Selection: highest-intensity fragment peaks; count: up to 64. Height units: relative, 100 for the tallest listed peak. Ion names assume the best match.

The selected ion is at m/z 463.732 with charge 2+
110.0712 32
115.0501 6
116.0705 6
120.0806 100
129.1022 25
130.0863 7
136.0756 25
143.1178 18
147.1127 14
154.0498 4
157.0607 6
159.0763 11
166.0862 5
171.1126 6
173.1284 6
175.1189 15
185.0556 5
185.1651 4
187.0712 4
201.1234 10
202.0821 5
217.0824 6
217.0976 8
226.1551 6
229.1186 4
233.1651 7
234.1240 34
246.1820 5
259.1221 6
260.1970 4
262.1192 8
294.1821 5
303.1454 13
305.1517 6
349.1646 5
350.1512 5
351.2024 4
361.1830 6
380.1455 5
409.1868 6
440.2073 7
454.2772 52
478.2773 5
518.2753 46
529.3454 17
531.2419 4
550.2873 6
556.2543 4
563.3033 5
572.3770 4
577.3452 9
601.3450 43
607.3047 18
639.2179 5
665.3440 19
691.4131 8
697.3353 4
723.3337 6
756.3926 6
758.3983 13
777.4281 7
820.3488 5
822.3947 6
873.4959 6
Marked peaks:
175.1189 y1
518.2753 y4
665.3440 y5
262.1192 b2
409.1868 b3
454.2772 y4-CH4SO
601.3450 y5-CH4SO
234.1240 a2
120.0806 immonium F
Top hit: NFFPVM(ox)R [favoured, 80%] or anything else [outside chance, 20%]

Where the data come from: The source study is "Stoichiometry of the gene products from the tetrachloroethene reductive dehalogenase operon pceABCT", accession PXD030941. Cleavage enzyme: trypsin. Instrument of acquisition: Orbitrap Exploris 480.